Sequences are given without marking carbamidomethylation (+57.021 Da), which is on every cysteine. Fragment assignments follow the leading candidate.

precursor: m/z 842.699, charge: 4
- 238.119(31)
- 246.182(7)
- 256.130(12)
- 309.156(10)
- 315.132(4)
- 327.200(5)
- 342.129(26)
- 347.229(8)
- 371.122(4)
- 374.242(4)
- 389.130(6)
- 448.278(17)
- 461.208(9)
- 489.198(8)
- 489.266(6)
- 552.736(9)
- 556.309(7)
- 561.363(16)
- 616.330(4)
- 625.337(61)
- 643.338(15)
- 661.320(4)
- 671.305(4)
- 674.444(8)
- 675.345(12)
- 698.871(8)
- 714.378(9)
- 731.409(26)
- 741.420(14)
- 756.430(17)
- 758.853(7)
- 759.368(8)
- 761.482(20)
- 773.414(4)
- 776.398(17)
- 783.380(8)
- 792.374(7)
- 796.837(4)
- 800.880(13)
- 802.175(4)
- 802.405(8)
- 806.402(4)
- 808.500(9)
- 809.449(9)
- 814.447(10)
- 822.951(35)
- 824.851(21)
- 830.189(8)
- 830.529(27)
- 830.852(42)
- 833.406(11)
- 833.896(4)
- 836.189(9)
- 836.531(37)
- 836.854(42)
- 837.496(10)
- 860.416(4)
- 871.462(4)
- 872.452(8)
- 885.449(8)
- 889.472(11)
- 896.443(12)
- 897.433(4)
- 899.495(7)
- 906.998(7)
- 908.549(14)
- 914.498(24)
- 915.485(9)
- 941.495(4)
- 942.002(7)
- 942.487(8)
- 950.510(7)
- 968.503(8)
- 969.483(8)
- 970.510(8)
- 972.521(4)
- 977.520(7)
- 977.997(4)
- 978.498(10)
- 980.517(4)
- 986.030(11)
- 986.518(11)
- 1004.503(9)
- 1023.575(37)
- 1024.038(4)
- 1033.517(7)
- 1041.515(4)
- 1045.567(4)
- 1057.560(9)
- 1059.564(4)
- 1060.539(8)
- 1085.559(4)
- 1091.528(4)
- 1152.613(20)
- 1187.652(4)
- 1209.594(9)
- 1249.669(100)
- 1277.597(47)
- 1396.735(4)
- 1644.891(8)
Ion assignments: 246.182 is y2 +VK, 347.229 is y3 +T, 448.278 is y4 +T, 561.363 is y5 +L, 674.444 is y6 +I, 761.482 is y7 +S, 908.549 is y8 +F, 1023.575 is y9 +D, 1152.613 is y10 +E, 1249.669 is y11 +P, 625.337 is y11^2, 1396.735 is y12 +F, 698.871 is y12^2, 643.338 is b6, 756.430 is b7 +L, 914.498 is b9 +SA, 741.420 is b14^2, 1644.891 is b15 +Y, 822.951 is b15^2, 906.998 is b17^2 +PA, 950.510 is b18^2 +S, 986.030 is b19^2 +A, 1059.564 is b20^2 +F, 616.330 is y11-18^2, 814.447 is b15-17^2, 942.002 is b18-17^2, 977.520 is b19-17^2, 238.119 is internal SAP-18, 256.130 is internal SAP, 315.132 is internal DAQ, 327.200 is internal PTK, 342.129 is internal PED, 489.198 is internal FPED, 731.409 is internal PTKQLY
Candidate sequences:
* VTKDAQLSAPTKQLYPASAFPEDFSILTTVK as its M+1 isotope (confidence 0.90)
Formula: C154H244N36O48
Calculated monoisotopic mass: 3365.7759 Da
Backbone bonds with an ion: 18 of 30
Protein's organism: Homo sapiens
Precursor neutral mass: 3366.767 Da (M+1 peak)

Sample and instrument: Sample organism: Homo sapiens. Sample details: strain: primary adipose-derived stem cells; medium: StemPro E8 serum- and albumin-free medium; time: 24 h preconditioning; method: nanoUPLC C18 reversed phase, Q Exactive Plus, positive mode, label-free. The peptides result from digestion with trypsin. Precursors were fragmented using HCD.